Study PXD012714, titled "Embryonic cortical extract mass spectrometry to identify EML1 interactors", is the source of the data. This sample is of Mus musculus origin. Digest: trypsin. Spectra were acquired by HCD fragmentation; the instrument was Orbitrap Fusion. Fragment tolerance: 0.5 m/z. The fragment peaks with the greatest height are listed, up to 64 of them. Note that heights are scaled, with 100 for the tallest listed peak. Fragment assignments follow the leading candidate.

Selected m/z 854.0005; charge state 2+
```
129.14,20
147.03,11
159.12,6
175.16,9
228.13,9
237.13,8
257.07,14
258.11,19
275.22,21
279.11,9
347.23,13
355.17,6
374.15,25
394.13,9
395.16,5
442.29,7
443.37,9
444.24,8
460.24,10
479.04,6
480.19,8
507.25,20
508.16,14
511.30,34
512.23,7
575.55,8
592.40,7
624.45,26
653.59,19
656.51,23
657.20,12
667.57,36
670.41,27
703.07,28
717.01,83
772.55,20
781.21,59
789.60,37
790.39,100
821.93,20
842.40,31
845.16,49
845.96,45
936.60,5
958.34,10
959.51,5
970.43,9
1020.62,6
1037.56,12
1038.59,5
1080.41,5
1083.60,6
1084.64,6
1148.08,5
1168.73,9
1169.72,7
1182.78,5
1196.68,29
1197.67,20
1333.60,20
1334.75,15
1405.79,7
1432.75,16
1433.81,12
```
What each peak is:
y1-18: 129.14
y1: 147.03
a2: 159.12
y2-18: 257.07
a3 or y2-17: 258.11
y2: 275.22
y3: 374.15
b4: 442.29
y4: 511.30
y4 iso1: 512.23
y5: 624.45
b12^2: 667.57
b6: 670.41
b13^2: 717.01
b14^2: 781.21
b8: 842.40
precursor-18^2: 845.16
b9: 970.43
y9-17: 1020.62
y9: 1037.56
y9 iso1: 1038.59
b10: 1083.60
a11: 1168.73
b11: 1196.68
b11 iso1: 1197.67
b12: 1333.60
b12 iso1: 1334.75
b13: 1432.75
b13 iso1: 1433.81
Ranking:
1. SVVRLDGDKLIHVQK, probability 0.99
Chemical formula: C75H131N23O22
Share of listed intensity explained: 55%
Backbone bonds with an ion: 9 of 14
Taxon: Mus musculus
Observed mass: 1705.986 Da